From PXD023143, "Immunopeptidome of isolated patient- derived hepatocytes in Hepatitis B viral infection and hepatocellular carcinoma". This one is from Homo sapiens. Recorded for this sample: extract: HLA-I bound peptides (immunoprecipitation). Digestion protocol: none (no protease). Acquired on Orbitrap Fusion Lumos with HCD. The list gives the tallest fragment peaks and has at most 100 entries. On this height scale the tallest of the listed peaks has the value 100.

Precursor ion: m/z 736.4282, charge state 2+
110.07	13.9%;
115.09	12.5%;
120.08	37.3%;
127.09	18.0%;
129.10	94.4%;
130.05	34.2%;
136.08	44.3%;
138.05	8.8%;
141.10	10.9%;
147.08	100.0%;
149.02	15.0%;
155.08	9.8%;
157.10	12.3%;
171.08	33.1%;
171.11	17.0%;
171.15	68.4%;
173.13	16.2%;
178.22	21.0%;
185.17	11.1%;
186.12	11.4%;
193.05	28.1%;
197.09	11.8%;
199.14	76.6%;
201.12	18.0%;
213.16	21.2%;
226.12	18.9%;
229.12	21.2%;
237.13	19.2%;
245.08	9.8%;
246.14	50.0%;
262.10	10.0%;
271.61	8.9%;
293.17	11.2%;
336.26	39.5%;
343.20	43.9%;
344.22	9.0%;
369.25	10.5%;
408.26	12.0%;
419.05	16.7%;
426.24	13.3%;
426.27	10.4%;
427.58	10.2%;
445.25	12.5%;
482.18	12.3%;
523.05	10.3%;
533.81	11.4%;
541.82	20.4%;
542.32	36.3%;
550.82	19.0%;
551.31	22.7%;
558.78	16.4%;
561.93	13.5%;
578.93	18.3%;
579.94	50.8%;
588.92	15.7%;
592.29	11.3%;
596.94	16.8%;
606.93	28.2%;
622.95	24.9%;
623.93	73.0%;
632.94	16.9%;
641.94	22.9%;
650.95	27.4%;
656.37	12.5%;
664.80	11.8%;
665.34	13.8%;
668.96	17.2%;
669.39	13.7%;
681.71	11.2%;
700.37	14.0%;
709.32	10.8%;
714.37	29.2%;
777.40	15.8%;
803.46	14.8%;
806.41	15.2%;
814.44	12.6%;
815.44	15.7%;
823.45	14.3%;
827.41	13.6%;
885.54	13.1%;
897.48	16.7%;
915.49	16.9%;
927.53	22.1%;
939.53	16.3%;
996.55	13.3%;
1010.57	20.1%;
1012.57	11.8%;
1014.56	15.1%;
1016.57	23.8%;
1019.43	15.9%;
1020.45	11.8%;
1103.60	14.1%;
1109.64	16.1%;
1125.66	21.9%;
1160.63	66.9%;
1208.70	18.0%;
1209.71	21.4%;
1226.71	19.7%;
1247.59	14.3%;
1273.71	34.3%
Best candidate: VVLGSGGVGKSALTVQ, near certain
Modifications: none
Formula: C64H114N18O21
Calculated mass: 1470.8406 Da
Explained intensity: 28%
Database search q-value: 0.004
Precursor neutral mass: 1470.842 Da
Order not shown by the fragments: G6-V8, G9-A12
Assigned peaks: 130.05 = y1-NH3, 147.08 = y1, 171.15 = a2, 199.14 = b2, 229.12 = y2-NH3, 246.14 = y2, 369.25 = b4, 669.39 = b8, 803.46 = y8, 1012.57 = b12, 1016.57 = y11, 1103.60 = y12, 1125.66 = b13, 1160.63 = y13, 1208.70 = b14-H2O, 1209.71 = b14-H2O M+1, 1226.71 = b14, 1273.71 = y14